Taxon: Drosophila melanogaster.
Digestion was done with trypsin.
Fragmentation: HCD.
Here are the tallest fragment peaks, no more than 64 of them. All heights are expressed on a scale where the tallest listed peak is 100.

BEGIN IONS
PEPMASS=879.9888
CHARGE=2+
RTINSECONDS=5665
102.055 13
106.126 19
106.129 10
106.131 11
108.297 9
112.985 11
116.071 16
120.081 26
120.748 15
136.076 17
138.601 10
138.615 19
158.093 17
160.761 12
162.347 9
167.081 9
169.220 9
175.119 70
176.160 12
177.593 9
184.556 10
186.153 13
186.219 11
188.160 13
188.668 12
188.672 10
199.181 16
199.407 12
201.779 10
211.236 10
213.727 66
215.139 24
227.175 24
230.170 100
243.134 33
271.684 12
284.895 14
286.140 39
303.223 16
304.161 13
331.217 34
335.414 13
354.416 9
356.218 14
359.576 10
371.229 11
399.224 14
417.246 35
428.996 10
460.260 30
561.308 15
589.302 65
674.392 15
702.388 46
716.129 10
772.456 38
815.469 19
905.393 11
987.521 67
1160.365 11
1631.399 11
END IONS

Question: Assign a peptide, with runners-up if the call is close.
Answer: [TMT6plex]-TEEILGDLLEIER
Reliability: secure
Competing matches: none

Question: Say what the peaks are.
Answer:
imm(E) 102.055
y1-NH3+ 158.093
y1+ 175.119
whole tag 230.170
LGD internal 286.140
a1+ 303.223
y2+ 304.161
b1+ 331.217
EIL internal 356.218
ILGD internal 399.224
y3+ 417.246
b2+ 460.260
a3+ 561.308
b3+ 589.302
a4+ 674.392
b4+ 702.388
y6+ 772.456
b5+ 815.469
b7+ 987.521

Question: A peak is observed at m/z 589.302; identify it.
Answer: At m/z 589.302: b3+, corresponding to the first 3 residues (TEE), charge 1+.

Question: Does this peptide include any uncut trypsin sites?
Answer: No.